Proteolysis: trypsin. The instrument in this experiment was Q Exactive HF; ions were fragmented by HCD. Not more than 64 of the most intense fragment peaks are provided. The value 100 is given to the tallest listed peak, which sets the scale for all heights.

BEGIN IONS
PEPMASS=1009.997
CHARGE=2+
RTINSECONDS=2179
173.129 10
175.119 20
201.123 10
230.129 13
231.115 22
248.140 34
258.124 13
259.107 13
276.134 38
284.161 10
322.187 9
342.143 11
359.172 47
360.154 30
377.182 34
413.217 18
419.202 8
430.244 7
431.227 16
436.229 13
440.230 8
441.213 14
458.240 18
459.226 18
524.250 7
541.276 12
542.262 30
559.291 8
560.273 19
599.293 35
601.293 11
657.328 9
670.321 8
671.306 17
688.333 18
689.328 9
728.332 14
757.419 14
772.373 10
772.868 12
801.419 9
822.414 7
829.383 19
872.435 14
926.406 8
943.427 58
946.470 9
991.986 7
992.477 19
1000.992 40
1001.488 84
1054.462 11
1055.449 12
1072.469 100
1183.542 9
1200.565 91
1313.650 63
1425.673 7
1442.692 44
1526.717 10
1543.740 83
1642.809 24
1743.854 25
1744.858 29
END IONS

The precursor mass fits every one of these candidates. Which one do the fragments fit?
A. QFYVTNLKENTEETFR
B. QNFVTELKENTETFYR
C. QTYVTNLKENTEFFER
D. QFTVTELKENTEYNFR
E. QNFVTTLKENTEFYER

QFTVTELKENTEYNFR, candidate D. Looking at matched b and y ions, we get 5 for A, 1 for B, 1 for C, 19 for D and 1 for E.

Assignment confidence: 0.99
Fragment annotation:
| m/z | ion |
|---|---|
| 1072.469 | y8+ |
| 1200.565 | y9+ |
| 1001.488 | parent-NH3++ |
| 1543.740 | y12+ |
| 1313.650 | y10+ |
| 943.427 | y7+ |
| 359.172 | b3-H2O+ |
| 1442.692 | y11+ |
| 1000.992 | parent-H2O++ |
| 276.134 | b2+ |
| 599.293 | y4+ |
| 248.140 | a2+ |
| 377.182 | b3+ |
| 360.154 | b3-NH3+ |
| 1744.858 | y14+ M+1 |
| 1743.854 | y14+ |
| 1642.809 | y13+ |
| 175.119 | y1+ |
| 829.383 | y6+ |
| 560.273 | b5-NH3+ |
| 458.240 | b4-H2O+ |
| 688.333 | b6-H2O+ |
| 459.226 | b4-NH3+ |
| 872.435 | y14++ |
| 728.332 | y5+ |
| 436.229 | y3+ |
| 258.124 | b2-H2O+ |
| 259.107 | b2-NH3+ |
| 772.868 | y12++ M+1 |
| 1055.449 | y8-NH3+ |
| 1054.462 | y8-H2O+ |
| 1526.717 | y12-NH3+ |
| 173.129 | internal-TV-CO |
| 772.373 | y12++ |
| 201.123 | internal-TV |
| 657.328 | y10++ |
| 1183.542 | y9-NH3+ |
| 801.419 | b7-H2O+ |
| 322.187 | y2+ |
| 559.291 | b5-H2O+ |
| 419.202 | y3-NH3+ |
| 926.406 | y7-NH3+ |
| 1425.673 | y11-NH3+ |